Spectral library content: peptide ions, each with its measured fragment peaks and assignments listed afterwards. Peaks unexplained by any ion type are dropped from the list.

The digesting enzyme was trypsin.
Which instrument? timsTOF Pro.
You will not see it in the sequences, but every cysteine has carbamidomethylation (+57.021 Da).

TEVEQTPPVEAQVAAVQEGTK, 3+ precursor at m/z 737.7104
```
- 1523.8047 ... 70 y15
- 1230.6082 ... 7 y12
- 1101.6050 ... 17 y11
- 1030.5443 ... 18 y10
- 981.4770 ... 8 b9
- 902.4938 ... 34 y9
- 803.4250 ... 100 y8
- 785.4150 ... 7 y8-H2O
- 785.3582 ... 14 b7
- 732.3833 ... 55 y7
- 688.3130 ... 94 b6
- 670.2994 ... 13 b6-H2O
- 661.3492 ... 35 y6
- 622.3180 ... 17 int. PPVEAQ
- 562.2833 ... 24 y5
- 545.2648 ... 15 y5-NH3
- 494.2614 ... 14 int. PPVEA
- 434.2231 ... 12 y4
- 423.2194 ... 14 int. PPVE
- 330.1678 ... 9 b3
```
How sure: 0.99

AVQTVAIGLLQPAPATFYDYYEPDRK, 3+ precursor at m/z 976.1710
```
- 2756.3806 ... 8 y24
- 2738.3777 ... 5 y24-H2O
- 2628.3311 ... 24 y23
- 2527.2815 ... 19 y22
- 2428.2146 ... 100 y21
- 2410.1934 ... 3 y21-H2O
- 2357.1772 ... 41 y20
- 2244.0913 ... 87 y19
- 2187.0754 ... 16 y18
- 2073.9895 ... 27 y17
- 1960.9055 ... 22 y16
- 1943.8859 ... 21 y16-NH3
- 1832.8474 ... 49 y15
- 1664.7616 ... 16 y13
- 1248.5497 ... 4 y9
- 1085.4832 ... 3 y8
- 980.9575 ... 16 y16++
- 972.4485 ... 15 y16-NH3++
- 970.4581 ... 3 y7
- 966.5917 ... 6 b10
- 853.5112 ... 10 b9
- 835.5045 ... 4 b9-H2O
- 740.4291 ... 9 b8
- 722.4177 ... 5 b8-H2O
- 683.4080 ... 9 b7
- 644.3327 ... 2 y5
- 570.3241 ... 20 b6
- 553.2932 ... 3 b6-NH3
- 552.3130 ... 6 b6-H2O
- 542.3276 ... 3 a6
- 515.2944 ... 3 y4
- 499.2851 ... 11 b5
- 481.2766 ... 27 b5-H2O
- 471.2912 ... 4 a5
- 412.2540 ... 5 int. GLLQ
- 400.2198 ... 8 b4
- 382.2064 ... 13 b4-H2O
- 355.2316 ... 2 int. LLQ
- 299.1712 ... 2 b3
```
How sure: 0.99

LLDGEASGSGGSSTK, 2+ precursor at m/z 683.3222
```
- 1139.4781 ... 100 y13
- 1121.4688 ... 17 y13-H2O
- 1024.4529 ... 28 y12
- 838.3842 ... 98 y10
- 820.3712 ... 9 y10-H2O
- 767.3516 ... 78 y9
- 749.3387 ... 18 y9-H2O
- 686.3299 ... 8 b7
- 680.3182 ... 86 y8
- 662.3052 ... 17 y8-H2O
- 623.2944 ... 18 y7
- 599.3024 ... 18 b6
- 536.2658 ... 18 y6
- 399.2204 ... 17 b4
- 342.2030 ... 9 b3
- 302.0996 ... 22 int. DGE
```
How sure: 0.90